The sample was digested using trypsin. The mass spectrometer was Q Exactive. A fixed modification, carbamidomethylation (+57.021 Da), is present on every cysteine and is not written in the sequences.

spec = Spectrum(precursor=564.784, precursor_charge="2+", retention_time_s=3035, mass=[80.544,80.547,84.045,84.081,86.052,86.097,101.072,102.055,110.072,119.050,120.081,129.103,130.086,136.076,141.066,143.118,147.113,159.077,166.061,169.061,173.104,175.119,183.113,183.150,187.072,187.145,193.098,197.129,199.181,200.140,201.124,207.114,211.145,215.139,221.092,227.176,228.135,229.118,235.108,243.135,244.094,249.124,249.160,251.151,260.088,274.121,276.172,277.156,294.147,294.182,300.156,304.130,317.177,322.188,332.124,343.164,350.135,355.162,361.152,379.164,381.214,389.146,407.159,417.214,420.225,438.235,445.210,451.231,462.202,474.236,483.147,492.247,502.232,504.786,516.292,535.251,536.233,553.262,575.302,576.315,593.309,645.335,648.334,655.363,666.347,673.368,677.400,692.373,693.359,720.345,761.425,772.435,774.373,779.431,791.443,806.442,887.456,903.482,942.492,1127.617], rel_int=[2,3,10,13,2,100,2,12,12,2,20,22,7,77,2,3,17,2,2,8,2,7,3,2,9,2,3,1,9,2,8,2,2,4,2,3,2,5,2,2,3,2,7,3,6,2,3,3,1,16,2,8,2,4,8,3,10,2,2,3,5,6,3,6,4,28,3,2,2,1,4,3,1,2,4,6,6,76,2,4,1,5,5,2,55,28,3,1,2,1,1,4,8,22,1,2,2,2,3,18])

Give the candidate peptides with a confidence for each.
EGYLIN(+0.98)GSFK, 99%

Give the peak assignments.
147.113	y(1)+
294.182	y(2)+
381.214	y(3)+
438.235	y(4)+
553.262	y(5)+
666.347	y(6)+
779.431	y(7)+
942.492	y(8)+
187.072	b(2)+
350.135	b(3)+
129.103	y(1)-H2O+
130.086	y(1)-NH3+
276.172	y(2)-H2O+
277.156	y(2)-NH3+
420.225	y(4)-H2O+
535.251	y(5)-H2O+
536.233	y(5)-NH3+
648.334	y(6)-H2O+
761.425	y(7)-H2O+
169.061	b(2)-H2O+
332.124	b(3)-H2O+
445.210	b(4)-H2O+
102.055	a(1)+
159.077	a(2)+
193.098	GY-CO internal
199.181	LI-CO internal
201.124	IN(+0.98)-CO internal
207.114	SF-CO internal
221.092	GY internal
227.176	LI internal
229.118	IN(+0.98) internal
235.108	SF internal
260.088	N(+0.98)GS internal
407.159	N(+0.98)GSF internal
84.045	E-H2O immonium
84.081	K-NH3 immonium
86.097	L/I immonium
120.081	F immonium
136.076	Y immonium